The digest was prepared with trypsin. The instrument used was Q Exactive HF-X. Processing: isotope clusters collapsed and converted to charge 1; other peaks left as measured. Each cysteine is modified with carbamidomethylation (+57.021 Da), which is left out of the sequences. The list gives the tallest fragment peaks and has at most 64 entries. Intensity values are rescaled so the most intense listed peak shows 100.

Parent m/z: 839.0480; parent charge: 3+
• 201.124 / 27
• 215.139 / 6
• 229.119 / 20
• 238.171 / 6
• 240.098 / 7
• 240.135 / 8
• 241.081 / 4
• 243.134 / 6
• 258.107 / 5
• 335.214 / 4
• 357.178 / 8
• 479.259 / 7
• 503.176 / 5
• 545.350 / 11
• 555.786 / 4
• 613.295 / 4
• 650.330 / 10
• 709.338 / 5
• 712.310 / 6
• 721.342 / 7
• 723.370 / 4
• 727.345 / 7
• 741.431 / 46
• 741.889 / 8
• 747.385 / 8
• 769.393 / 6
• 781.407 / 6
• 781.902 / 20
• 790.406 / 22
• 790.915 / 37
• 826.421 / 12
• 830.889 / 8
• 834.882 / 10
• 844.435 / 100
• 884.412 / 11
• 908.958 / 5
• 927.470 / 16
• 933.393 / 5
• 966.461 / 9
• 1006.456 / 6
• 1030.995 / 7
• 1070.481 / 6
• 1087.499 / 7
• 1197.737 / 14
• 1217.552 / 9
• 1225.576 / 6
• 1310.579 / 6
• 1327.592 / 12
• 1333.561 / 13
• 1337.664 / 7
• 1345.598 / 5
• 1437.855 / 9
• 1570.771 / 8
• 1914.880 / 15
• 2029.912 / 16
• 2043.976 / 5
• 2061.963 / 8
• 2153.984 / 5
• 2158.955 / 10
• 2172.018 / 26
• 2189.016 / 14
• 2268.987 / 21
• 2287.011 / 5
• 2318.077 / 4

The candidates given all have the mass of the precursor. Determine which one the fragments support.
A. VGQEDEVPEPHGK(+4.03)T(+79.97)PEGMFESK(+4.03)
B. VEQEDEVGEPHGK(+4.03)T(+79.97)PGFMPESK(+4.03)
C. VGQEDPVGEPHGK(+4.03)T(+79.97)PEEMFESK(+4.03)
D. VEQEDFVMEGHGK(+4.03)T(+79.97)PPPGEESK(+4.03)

D. The counts of b and y ions that match are 2 for A, 7 for B, 1 for C and 13 for D.

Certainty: near certain, 99%
Fragment annotation: 201.124: a2, 229.119: b2, 238.171: y2, 240.098: internal EQ-H2O, 258.107: internal EQ, 357.178: b3, 650.330: y6, 747.385: y7, 826.421: y8-H2O, 834.882: y15 2+, 844.435: y8, 884.412: y16 2+, 908.958: y17-H3PO4 2+, 927.470: y9-H3PO4, 933.393: b16 2+, 966.461: y18-H3PO4 2+, 1006.456: y18-H2O 2+, 1030.995: y19-H3PO4 2+, 1570.771: y15-H3PO4, 1914.880: y17, 2029.912: y18, 2158.955: y19, 2189.016: y20-H3PO4, 2268.987: y20-H2O, 2287.011: y20, 2318.077: y21-H3PO4